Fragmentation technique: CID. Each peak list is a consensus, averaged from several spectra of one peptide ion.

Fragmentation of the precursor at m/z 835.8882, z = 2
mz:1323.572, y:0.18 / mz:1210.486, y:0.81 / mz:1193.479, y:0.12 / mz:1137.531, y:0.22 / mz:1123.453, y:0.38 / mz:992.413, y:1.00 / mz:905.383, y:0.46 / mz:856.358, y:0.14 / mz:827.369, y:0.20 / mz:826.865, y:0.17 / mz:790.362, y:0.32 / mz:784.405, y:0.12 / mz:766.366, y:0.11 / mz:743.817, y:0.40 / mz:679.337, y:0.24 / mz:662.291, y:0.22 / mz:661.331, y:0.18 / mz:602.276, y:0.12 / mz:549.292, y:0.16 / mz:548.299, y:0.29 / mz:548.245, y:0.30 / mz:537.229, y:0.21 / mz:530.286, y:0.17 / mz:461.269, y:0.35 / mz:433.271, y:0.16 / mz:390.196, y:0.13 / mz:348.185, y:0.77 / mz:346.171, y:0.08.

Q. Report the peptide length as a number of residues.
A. A total of 15 residues.

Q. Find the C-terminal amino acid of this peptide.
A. Arginine, symbol R.

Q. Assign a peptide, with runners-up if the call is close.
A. ALYISMSDSTDTNPR 99%

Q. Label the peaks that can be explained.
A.
348.185  b3
433.271  a4
461.269  b4
530.286  b5-H2O
548.299  b5
602.276  y5
661.331  b6-H2O
662.291  y12^2+
679.337  b6
743.817  y13^2+
766.366  b7
790.362  y7
826.865  parent-H2O^2+
827.369  parent-NH3^2+
905.383  y8
992.413  y9
1123.453  y10
1210.486  y11
1323.572  y12

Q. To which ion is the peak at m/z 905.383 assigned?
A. The peak at m/z 905.383 is assigned to y8, which represents the last 8 residues (DSTDTNPR), charge 1+.